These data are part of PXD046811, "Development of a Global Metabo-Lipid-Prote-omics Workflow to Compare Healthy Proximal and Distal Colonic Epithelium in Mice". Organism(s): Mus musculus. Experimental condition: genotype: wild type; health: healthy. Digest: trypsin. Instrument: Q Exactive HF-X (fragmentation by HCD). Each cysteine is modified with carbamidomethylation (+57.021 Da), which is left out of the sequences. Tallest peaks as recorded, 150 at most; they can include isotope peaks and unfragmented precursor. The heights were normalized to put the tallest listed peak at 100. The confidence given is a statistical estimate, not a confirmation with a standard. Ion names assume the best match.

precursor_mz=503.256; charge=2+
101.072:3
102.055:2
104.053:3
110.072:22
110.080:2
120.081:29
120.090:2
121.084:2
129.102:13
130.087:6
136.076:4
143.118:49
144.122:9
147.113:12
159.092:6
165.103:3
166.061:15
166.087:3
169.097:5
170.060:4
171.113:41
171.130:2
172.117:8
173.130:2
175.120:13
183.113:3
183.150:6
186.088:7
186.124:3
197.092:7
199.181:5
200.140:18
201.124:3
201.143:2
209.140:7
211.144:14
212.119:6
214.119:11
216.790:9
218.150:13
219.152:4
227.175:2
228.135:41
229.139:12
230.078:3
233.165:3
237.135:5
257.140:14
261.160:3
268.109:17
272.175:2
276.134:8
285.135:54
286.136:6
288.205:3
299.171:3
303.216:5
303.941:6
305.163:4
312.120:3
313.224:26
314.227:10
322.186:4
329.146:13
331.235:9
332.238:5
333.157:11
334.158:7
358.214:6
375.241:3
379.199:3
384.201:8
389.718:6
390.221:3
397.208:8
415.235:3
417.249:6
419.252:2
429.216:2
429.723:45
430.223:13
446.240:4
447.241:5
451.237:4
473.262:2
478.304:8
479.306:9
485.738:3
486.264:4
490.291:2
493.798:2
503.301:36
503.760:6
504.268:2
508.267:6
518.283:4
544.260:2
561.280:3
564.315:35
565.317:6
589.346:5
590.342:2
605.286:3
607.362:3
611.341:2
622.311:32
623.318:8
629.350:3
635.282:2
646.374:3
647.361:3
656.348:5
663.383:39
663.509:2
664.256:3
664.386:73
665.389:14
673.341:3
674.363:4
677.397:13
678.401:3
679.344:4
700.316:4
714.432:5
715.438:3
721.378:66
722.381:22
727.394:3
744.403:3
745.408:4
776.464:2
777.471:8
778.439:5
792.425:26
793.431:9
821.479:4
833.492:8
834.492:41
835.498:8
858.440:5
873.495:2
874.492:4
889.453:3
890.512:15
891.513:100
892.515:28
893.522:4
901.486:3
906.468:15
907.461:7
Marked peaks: {"175.120": "y1", "322.186": "y2", "508.267": "y3", "622.311": "y4", "721.378": "y5", "858.440": "y6", "429.723": "y6^2", "285.135": "b2", "384.201": "b3", "305.163": "y2-NH3", "605.286": "y4-NH3", "257.140": "a2", "110.072": "immonium H", "120.081": "immonium F", "159.092": "immonium W", "121.084": "immonium F M+1", "286.136": "b2 M+1", "430.223": "y6^2 M+1", "623.318": "y4 M+1", "722.381": "y5 M+1"}
Likeliest peptide: FHVNWFR (confidence 0.99)
Mods: none; Molecular formula: C50H64N14O9; Explained intensity: 23%; Neutral mass: 1004.497 Da; Order taken from the database: none